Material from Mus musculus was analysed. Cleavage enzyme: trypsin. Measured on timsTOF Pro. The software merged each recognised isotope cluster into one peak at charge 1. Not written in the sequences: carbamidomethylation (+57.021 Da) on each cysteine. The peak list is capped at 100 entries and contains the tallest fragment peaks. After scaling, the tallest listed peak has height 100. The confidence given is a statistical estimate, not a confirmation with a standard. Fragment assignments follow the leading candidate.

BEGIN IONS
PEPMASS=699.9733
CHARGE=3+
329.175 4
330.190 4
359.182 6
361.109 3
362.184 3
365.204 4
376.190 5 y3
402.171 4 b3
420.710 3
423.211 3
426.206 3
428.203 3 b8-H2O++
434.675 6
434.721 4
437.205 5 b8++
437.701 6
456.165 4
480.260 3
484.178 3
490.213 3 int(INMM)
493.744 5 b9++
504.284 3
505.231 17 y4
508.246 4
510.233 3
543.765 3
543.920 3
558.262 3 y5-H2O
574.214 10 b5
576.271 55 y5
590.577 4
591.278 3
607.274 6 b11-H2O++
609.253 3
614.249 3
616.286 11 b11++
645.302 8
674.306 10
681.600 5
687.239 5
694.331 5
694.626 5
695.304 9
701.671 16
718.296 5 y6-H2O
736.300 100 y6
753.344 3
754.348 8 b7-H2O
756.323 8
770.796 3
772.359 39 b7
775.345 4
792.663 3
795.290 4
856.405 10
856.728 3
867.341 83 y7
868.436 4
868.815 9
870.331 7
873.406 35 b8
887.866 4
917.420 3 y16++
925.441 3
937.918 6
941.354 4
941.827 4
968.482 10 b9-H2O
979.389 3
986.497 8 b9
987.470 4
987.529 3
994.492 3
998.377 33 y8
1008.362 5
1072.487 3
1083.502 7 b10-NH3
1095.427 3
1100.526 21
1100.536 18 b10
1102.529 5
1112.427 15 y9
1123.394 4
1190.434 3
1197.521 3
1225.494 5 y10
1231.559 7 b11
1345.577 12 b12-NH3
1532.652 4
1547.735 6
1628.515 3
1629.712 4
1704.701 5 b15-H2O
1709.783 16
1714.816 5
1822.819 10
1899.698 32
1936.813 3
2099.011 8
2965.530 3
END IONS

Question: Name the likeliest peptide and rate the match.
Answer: TYHDGVVTINMMCAESNR (prob. 0.99)

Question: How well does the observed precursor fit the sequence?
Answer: m/z calculated: 699.9765. Resulting error: -4.6 ppm.